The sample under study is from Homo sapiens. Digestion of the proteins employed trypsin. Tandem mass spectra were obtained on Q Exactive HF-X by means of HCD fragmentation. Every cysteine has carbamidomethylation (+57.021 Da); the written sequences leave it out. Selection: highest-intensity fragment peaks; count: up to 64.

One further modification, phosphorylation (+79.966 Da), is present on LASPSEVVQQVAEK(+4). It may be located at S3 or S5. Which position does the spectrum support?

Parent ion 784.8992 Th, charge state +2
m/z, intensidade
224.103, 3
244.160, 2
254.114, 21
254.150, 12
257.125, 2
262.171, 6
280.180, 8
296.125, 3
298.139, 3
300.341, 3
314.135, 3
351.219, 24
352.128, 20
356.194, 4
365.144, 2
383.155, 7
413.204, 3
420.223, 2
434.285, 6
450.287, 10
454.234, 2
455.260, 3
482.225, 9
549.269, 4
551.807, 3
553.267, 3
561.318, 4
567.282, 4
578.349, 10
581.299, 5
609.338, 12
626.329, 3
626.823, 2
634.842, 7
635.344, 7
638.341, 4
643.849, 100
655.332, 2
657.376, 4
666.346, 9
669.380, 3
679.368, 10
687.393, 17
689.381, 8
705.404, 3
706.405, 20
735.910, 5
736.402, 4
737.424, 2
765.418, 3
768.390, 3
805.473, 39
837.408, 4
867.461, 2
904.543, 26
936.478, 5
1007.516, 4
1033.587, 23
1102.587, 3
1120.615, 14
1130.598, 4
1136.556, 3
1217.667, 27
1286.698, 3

Supporting ion data: b3 at 352.128, y11^2+ at 609.338 and y11 at 1217.667. Fit: S3, not S5. The modification is assigned to S3: LAS(ph)PSEVVQQVAEK(+4).

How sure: secure
Ions assigned: 643.849 [y12-98^2+], 805.473 [y7], 1217.667 [y11], 904.543 [y8], 351.219 [y3], 1033.587 [y9], 706.405 [y6], 352.128 [b3], 1120.615 [y10], 609.338 [y11^2+], 254.150 [b3-98], 578.349 [y5], 679.368 [y13-98^2+], 450.287 [y4], 666.346 [b7-98], 280.180 [y2], 689.381 [y6-17], 262.171 [y2-18], 735.910 [prec-98^2+], 567.282 [b6-98], 561.318 [y5-17], 356.194 [internal-VQQ], 1286.698 [y12-98], 765.418 [b8-98], 314.135 [internal-PSE], 551.807 [y10-18^2+], 413.204 [internal-PSEV], 455.260 [internal-VVQQ], 296.125 [internal-PSE-18], 257.125 [internal-QQ]